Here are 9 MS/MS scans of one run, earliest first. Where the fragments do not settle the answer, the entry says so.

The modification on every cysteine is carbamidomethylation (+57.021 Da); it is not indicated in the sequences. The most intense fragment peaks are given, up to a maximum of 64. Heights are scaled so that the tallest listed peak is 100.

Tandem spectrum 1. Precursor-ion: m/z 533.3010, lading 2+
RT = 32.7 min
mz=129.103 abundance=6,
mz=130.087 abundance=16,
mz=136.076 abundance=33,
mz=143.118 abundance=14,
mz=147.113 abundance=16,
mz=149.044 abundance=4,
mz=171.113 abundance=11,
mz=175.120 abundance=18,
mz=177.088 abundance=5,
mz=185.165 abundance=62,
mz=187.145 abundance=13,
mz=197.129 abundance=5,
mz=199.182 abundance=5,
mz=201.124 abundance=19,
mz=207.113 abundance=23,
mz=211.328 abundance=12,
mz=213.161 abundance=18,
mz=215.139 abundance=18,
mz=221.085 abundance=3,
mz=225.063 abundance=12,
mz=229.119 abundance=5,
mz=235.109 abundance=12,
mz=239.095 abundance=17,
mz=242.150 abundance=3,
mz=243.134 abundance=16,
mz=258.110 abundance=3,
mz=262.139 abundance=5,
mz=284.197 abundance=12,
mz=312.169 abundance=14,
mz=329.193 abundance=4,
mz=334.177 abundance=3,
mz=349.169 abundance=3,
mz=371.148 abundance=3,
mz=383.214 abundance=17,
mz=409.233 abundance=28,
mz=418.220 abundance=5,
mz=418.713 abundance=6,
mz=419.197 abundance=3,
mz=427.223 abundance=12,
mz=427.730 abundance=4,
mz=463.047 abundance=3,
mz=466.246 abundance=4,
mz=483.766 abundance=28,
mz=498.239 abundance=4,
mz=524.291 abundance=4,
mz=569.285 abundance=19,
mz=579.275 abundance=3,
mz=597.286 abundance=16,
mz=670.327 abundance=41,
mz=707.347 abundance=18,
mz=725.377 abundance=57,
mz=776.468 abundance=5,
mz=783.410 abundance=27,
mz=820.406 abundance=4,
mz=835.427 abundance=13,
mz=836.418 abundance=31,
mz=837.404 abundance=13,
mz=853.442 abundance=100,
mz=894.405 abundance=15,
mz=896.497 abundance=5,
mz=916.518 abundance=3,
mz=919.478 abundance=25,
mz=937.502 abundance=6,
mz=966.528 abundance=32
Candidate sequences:
1. VLQGVVVSDK plus a sodium ion in place of a proton (+21.982 Da), site not determined (fairly confident)
Protein: Small ribosomal subunit protein uS17 (rpsQ, Q57CR7); Neutral mass: 1064.587 Da
Labelled peaks: 129.103 = y1-H2O, 130.087 = y1-NH3, 147.113 = y1, 185.165 = a2, 213.161 = b2, 242.150 = int LQ, 371.148 = y3, 418.220 = y8-H2O^2, 418.713 = y8-NH3^2, 427.223 = y8^2, 483.766 = y9^2, 524.291 = prec-H2O^2, 569.285 = y5, 725.377 = y7, 835.427 = y8-H2O, 836.418 = y8-NH3, 853.442 = y8, 919.478 = b9, 966.528 = y9

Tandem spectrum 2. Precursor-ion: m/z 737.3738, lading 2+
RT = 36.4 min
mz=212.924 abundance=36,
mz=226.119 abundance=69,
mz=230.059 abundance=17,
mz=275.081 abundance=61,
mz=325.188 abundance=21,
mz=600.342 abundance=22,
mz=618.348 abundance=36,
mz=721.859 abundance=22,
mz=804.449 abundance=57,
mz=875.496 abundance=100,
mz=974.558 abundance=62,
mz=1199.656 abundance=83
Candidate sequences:
1. CNPQVASVGLTEAK (fairly confident)
Calculated monoisotopic mass: 1472.7293 Da; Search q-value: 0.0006; Protein: Dihydrolipoyl dehydrogenase (lpdA-1, Q57D13); Neutral mass: 1472.733 Da
Labelled peaks: 226.119 = int PQ, 275.081 = b2, 325.188 = int PQV, 600.342 = y12^2, 618.348 = y6, 804.449 = y8, 875.496 = y9, 974.558 = y10, 1199.656 = y12

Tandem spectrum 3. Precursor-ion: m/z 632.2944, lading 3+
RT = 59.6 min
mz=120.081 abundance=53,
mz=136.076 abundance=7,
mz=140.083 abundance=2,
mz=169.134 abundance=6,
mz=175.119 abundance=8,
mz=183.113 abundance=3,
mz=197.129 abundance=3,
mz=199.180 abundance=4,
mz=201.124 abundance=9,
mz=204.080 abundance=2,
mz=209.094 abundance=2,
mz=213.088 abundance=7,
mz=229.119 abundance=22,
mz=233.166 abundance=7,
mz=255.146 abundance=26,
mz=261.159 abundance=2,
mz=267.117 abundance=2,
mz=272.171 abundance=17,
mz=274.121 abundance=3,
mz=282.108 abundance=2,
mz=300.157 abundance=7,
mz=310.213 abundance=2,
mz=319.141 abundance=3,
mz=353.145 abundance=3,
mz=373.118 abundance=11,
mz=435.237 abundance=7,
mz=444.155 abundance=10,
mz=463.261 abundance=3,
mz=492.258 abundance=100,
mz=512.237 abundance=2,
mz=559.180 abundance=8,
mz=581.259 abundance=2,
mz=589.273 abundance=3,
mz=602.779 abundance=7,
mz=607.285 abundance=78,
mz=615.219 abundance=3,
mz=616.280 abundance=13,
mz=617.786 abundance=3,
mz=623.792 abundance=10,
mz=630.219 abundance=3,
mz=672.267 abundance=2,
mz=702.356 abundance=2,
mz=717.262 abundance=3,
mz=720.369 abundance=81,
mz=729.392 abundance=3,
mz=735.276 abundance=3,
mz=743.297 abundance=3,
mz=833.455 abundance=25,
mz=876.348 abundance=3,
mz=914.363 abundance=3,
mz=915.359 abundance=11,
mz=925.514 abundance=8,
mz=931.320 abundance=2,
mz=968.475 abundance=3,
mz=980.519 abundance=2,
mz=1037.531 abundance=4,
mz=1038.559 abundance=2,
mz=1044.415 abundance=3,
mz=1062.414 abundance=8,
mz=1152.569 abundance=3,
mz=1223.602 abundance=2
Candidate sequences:
1. IDAPDCAN(deam)GFILDGYPR (confident)
Calculated monoisotopic mass: 1893.8567 Da; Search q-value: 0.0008; Protein: Adenylate kinase (adk, Q57CS9); Neutral mass: 1893.861 Da
Labelled peaks: 120.081 = immonium F, 136.076 = immonium Y, 175.119 = y1, 201.124 = a2, 213.088 = int PD, 229.119 = b2, 233.166 = int FI-CO, 255.146 = y2-NH3, 261.159 = int FI, 272.171 = y2, 300.157 = b3, 373.118 = int PDC, 435.237 = y3, 444.155 = int APDC, 492.258 = y4, 512.237 = b5, 559.180 = int PDCAN(deam), 589.273 = y5-H2O, 607.285 = y5, 672.267 = b6, 702.356 = y6-H2O, 720.369 = y6, 743.297 = b7, 833.455 = y7, 915.359 = b9, 980.519 = y8, 1037.531 = y9, 1044.415 = b10-H2O, 1062.414 = b10, 1152.569 = y10, 1223.602 = y11

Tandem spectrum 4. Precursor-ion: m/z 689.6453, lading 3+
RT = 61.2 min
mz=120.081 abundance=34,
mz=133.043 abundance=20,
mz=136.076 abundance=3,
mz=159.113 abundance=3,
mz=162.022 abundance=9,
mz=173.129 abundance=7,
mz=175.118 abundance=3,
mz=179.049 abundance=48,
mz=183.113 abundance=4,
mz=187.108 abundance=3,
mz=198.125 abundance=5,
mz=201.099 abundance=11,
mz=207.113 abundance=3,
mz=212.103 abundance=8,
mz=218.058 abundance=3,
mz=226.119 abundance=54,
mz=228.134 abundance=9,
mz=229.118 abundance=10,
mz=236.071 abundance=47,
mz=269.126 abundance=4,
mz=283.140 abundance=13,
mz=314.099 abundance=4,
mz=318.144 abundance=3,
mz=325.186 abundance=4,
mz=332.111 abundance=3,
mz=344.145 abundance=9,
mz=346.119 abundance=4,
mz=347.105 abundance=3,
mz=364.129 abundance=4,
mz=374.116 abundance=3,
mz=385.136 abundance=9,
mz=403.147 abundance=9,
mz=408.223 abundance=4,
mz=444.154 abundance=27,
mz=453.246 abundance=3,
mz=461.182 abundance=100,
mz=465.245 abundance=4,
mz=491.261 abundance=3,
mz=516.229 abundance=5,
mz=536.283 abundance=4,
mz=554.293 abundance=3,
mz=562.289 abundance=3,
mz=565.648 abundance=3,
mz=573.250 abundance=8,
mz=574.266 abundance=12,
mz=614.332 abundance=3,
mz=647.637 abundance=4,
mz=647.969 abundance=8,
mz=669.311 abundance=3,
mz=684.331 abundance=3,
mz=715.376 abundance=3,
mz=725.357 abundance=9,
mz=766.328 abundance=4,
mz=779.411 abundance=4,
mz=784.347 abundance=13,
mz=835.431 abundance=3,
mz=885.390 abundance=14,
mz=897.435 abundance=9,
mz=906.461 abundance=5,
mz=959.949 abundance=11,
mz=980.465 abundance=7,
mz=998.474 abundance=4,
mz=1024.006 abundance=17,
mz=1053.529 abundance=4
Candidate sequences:
1. IDDTAGPNLTFSTCLPQGC (confident)
Calculated monoisotopic mass: 2065.9085 Da; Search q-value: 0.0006; Protein: Invasion protein B homolog BruAb1_0366 (BruAb1_0366, Q57F20); Neutral mass: 2065.914 Da
Labelled peaks: 120.081 = immonium F, 133.043 = immonium C(cam), 179.049 = y1, 198.125 = int PQ-CO, 212.103 = int PN, 218.058 = y2-H2O, 226.119 = int PQ, 228.134 = int NL, 229.118 = b2, 236.071 = y2, 269.126 = int GPN, 283.140 = int PQG, 314.099 = int DDT-H2O, 325.186 = int PNL, 332.111 = int DDT, 344.145 = b3, 346.119 = y3-H2O, 347.105 = y3-NH3, 364.129 = y3, 403.147 = int DDTA, 444.154 = y4-NH3, 461.182 = y4, 516.229 = b5, 573.250 = b6, 574.266 = y5, 766.328 = b8-H2O, 784.347 = b8, 897.435 = b9, 980.465 = b10-H2O, 998.474 = b10

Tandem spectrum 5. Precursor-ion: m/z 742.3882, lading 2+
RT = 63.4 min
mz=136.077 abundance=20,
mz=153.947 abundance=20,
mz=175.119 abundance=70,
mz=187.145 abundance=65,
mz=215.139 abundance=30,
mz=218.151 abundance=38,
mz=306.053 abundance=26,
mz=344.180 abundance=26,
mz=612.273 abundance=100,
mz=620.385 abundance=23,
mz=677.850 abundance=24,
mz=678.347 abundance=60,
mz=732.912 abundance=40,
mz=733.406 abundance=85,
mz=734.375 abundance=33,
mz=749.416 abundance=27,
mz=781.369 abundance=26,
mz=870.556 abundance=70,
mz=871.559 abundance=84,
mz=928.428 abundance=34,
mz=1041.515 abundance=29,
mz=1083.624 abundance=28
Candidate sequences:
1. TIEVLFSPDEIAK, carrying a sodium ion in place of a proton (+21.982 Da) at an undetermined site (fairly confident)
Protein: Hypoxanthine phosphoribosyltransferase (hpt, Q57AR9); Neutral mass: 1482.762 Da
Labelled peaks: 187.145 = a2, 215.139 = b2, 218.151 = y2, 344.180 = b3, 781.369 = y7, 928.428 = y8, 1041.515 = y9

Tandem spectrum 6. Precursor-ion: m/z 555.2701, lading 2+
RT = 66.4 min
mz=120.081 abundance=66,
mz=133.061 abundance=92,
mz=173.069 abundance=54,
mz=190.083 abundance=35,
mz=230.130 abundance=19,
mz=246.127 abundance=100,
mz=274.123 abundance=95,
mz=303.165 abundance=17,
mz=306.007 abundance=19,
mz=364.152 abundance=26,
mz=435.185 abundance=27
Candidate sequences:
1. ATFDVLCIGN (fairly confident)
Calculated monoisotopic mass: 1108.5223 Da; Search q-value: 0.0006; Protein: Carbohydrate kinase, PfkB family (BruAb1_0165, Q57FK7); Neutral mass: 1108.526 Da
Labelled peaks: 120.081 = immonium F, 133.061 = y1, 190.083 = y2, 246.127 = int LC-CO, 274.123 = int LC, 303.165 = y3, 364.152 = int TFD, 435.185 = b4

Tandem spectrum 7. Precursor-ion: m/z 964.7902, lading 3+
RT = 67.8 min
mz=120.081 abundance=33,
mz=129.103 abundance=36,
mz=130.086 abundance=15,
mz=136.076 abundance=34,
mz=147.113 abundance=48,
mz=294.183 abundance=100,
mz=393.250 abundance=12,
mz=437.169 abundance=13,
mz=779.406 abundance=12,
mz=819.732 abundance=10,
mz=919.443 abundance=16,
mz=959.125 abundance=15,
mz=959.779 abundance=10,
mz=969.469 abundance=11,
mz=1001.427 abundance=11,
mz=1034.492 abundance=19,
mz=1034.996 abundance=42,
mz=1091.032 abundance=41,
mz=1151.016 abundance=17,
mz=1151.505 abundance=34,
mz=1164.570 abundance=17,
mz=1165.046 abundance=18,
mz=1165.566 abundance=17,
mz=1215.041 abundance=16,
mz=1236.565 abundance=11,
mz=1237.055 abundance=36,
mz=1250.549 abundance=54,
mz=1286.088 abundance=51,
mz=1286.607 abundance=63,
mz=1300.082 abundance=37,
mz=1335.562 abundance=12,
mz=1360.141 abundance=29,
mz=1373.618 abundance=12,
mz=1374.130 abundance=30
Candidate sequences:
1. ASYDQFLMVEEPSGGRPDEGLQAVFK with a sodium ion in place of a proton (+21.982 Da); the site is not settled (fairly confident)
Protein: DNA-directed RNA polymerase subunit beta (rpoB, Q57CP8); Neutral mass: 2891.349 Da
Labelled peaks: 120.081 = immonium F, 129.103 = y1-H2O, 130.086 = y1-NH3, 136.076 = immonium Y, 147.113 = y1, 294.183 = y2, 393.250 = y3, 437.169 = b4, 779.406 = y15^2, 919.443 = y17^2, 959.125 = prec-NH3^3, 1001.427 = b18^2, 1034.492 = y19^2, 1034.996 = y19^2 13C, 1091.032 = y20^2, 1151.016 = b21^2, 1164.570 = y21^2, 1215.041 = b22^2, 1250.549 = b23^2, 1286.088 = y23^2, 1300.082 = b24^2, 1335.562 = b11, 1373.618 = b25^2, 1374.130 = b25^2 13C

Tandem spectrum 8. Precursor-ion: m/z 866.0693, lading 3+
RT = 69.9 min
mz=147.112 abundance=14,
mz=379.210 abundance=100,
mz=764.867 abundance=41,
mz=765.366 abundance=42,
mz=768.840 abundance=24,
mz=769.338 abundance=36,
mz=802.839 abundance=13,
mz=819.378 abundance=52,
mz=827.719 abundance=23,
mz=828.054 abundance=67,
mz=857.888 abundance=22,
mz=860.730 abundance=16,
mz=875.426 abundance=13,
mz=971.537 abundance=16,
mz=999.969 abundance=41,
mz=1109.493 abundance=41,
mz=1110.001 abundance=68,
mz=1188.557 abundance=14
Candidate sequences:
1. DRNPDAQVGDFIADQLPPMDFGR, carrying a sodium ion in place of a proton (+21.982 Da) at an undetermined site (tentative)
Neutral mass: 2595.186 Da
Labelled peaks: 379.210 = y3, 764.867 = y13^2, 765.366 = y13^2 13C, 768.840 = b14^2, 769.338 = b14^2 13C, 819.378 = y7, 827.719 = y22^3, 828.054 = y22^3 13C, 999.969 = y18^2, 1109.493 = b20^2, 1110.001 = b20^2 13C

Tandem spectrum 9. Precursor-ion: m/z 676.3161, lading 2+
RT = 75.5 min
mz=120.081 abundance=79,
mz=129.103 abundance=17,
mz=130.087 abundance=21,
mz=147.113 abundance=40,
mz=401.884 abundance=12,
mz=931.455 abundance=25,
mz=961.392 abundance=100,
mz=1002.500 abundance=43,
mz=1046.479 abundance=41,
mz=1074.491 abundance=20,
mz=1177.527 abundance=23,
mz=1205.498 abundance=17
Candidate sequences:
1. SDFAELFEIMK and a sodium ion in place of a proton (+21.982 Da), position not fixed by the fragments (fairly confident)
Protein: Pyruvate, phosphate dikinase (ppdK, Q57EM2); Neutral mass: 1350.618 Da
Labelled peaks: 120.081 = immonium F, 129.103 = y1-H2O, 130.087 = y1-NH3, 147.113 = y1, 931.455 = y7, 961.392 = b8, 1002.500 = y8, 1046.479 = a9, 1074.491 = b9, 1177.527 = a10, 1205.498 = b10

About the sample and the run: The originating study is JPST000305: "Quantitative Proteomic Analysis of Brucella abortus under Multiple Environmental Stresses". Origin (species): Brucella abortus. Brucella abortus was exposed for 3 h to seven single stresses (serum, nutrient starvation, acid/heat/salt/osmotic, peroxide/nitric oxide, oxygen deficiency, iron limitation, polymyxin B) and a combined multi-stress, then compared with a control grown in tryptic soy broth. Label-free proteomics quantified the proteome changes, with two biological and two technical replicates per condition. Recorded for this sample: strain: 104-M; material: cells. enzyme=trypsin. Instrument for these spectra: Q Exactive.